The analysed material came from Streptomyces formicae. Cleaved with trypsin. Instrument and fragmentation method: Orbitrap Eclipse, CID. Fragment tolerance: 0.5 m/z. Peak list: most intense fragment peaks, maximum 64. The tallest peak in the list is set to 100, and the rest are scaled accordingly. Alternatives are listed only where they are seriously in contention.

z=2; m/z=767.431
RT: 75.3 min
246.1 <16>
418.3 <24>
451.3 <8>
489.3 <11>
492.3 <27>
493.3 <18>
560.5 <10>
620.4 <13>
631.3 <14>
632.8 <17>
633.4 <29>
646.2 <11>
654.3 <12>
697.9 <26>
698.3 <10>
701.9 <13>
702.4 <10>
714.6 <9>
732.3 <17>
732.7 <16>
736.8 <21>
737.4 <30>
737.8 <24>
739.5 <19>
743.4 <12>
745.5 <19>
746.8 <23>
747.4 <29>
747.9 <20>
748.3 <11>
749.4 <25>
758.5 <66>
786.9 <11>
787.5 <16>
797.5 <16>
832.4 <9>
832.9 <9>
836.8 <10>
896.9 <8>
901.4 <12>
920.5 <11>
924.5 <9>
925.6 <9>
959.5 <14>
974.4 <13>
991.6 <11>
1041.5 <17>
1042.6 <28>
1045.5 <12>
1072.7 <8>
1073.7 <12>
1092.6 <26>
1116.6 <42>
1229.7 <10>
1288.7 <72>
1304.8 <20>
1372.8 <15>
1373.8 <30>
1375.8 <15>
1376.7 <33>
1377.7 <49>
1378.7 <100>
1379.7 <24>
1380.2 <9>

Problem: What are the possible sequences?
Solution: [+304.2071]-LAAAEQALTDAR
Confidence: 99%

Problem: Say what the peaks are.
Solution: y2 = 246.1; b1 = 418.3; b2 = 489.3; b3 = 560.5; b4 = 631.3; y6 = 646.2; parent-H2O²⁺ = 758.5; b7 = 959.5; y9 = 974.4; y10 = 1045.5; b8 = 1072.7; y11 = 1116.6; b10 = 1288.7

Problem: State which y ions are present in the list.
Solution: y2, y6, y9, y10 and y11.

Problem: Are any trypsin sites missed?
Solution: No, none.